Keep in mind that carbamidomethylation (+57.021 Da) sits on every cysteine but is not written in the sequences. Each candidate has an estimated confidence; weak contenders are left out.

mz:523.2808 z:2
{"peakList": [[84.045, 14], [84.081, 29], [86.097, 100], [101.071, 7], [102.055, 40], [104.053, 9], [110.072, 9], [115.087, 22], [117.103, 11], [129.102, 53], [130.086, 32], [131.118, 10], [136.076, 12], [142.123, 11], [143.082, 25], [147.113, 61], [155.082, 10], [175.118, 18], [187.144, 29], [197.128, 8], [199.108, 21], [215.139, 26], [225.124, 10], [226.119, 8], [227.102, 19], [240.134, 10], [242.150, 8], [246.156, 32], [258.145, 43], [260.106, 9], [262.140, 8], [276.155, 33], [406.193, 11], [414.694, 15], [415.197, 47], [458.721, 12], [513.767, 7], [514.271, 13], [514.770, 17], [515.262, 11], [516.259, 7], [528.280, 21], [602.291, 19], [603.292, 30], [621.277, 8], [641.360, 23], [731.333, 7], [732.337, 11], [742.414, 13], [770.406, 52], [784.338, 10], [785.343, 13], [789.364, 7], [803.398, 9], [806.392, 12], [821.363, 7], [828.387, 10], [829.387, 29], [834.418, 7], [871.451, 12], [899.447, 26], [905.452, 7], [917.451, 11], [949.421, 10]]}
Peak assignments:
84.045,Imm-E-18
84.081,Imm-K-17
86.097,Imm-L/I
102.055,Imm-E
129.102,y1-18
130.086,y1-17
147.113,y1
258.145,y2-18
276.155,y2
514.271,prec-18^2+
514.770,prec-17^2+
528.280,b4
641.360,b5
742.414,a6
770.406,b6
871.451,a7
899.447,b7
ID: RIEELEEK
Estimated confidence: 0.98
Lower-ranked matches: none
Mass error: +1.8 ppm
Bonds covered: 4 of 7
Protein match: Uncharacterized protein (GL50803_008854, A8BCE6)
Residues: 453-460
Neutral mass: 1044.547 Da

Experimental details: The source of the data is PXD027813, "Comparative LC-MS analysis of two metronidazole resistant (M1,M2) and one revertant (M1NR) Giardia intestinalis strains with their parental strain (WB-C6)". Sample species: Giardia lamblia ATCC 50803. Sample details: material: trophozoite cells; medium: TYI-S-33; strain: WB-C6; genotype: parental, metronidazole sensitive. Enzymatic digestion was performed using trypsin. Fragmentation: HCD; instrument: Q Exactive Plus.